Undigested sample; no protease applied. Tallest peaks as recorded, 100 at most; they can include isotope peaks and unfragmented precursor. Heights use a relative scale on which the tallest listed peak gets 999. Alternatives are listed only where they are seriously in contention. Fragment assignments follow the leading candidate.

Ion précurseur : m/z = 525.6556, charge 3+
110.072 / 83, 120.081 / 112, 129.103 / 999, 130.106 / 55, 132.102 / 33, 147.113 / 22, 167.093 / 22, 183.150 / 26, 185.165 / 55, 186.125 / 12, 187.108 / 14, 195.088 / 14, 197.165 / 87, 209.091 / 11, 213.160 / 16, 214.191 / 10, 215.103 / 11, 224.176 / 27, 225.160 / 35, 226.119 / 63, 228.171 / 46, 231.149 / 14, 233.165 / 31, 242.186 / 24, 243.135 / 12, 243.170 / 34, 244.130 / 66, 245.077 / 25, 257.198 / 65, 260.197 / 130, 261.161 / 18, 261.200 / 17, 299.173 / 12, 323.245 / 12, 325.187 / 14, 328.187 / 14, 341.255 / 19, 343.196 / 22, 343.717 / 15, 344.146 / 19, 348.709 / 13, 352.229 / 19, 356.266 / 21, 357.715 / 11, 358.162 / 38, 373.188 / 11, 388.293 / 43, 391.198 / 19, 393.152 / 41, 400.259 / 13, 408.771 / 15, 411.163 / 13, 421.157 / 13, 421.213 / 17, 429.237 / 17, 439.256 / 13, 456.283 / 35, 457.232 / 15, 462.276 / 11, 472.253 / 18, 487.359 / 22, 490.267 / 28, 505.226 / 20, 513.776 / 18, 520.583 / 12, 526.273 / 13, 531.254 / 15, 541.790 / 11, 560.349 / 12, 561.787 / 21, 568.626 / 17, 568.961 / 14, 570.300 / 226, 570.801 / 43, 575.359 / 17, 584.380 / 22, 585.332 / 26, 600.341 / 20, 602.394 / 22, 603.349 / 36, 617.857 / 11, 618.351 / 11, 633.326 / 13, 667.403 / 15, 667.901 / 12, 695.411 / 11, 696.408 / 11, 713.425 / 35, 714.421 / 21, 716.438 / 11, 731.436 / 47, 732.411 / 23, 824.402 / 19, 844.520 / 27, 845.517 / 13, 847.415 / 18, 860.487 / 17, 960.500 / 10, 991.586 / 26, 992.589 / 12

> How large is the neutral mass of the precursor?
(m/z − 1.00728) × 3 = 1573.945 Da.

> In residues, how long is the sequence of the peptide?
It has 13 residues.

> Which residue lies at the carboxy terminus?
Leucine or isoleucine, i.e. L/I.

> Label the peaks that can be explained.
132.102	y1
260.197	y2
388.293	y3
487.359	y4
602.394	y5
991.586	y8
560.349	y9++
617.857	y10++
667.403	y11++
242.186	b2
341.255	b3
456.283	b4
584.380	b5
731.436	b6
844.520	b7
243.170	y2-NH3
224.176	b2-H2O
225.160	b2-NH3
323.245	b3-H2O
439.256	b4-NH3
713.425	b6-H2O
357.715	b6-NH3++
585.332	b10-H2O++
214.191	a2
328.187	internal LVD
343.196	internal VDK
344.146	internal EDV
356.266	internal VKK
358.162	internal LED
391.198	internal DKF
457.232	internal LEDV
490.267	internal VDKF
120.081	imm. F
261.200	y2 M+1
667.901	y11++ M+1
845.517	b7 M+1
992.589	y8 M+1

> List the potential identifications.
KLVDKFLEDVKKL 99%

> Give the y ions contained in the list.
y1, y2, y3, y4, y5, y8, y9, y10 and y11.

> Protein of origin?
Alpha-1-antitrypsin (SERPINA1, P01009), residues 149 to 161.

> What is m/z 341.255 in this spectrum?
m/z 341.255 is b3: the first 3 residues (KLV), charge 1+.